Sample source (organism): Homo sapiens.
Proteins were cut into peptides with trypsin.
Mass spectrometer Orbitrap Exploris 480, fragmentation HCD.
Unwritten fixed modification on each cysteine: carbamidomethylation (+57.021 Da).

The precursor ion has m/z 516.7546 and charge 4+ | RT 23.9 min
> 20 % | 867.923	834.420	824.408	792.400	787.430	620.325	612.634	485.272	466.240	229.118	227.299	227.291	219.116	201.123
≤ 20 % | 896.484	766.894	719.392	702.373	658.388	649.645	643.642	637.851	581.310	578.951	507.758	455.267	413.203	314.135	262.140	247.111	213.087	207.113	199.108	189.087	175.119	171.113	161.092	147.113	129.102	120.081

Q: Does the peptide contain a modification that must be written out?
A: No, nothing to report.

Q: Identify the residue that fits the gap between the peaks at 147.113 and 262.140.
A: The difference is 115.027, which corresponds to aspartate (D), residue mass 115.027.

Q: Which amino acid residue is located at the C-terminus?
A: That is lysine (K).

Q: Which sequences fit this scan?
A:
- VETSDEEIHDLHQRIDK	almost certain

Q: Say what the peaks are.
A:
129.102  y1-18
147.113  y1
201.123  a2
229.118  b2
262.140  y2
455.267  y7(2+)
578.951  y14(3+)
581.310  y9(2+)
612.634  y15(3+)
637.851  y10(2+)
702.373  y11(2+)
766.894  y12(2+)
824.408  y13(2+)
867.923  y14(2+)

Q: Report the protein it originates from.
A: Epoxide hydrolase 1 (EPHX1, P07099), residues 53 to 69.

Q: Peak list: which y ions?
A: y1, y2, y7, y9, y10, y11, y12, y13, y14 and y15.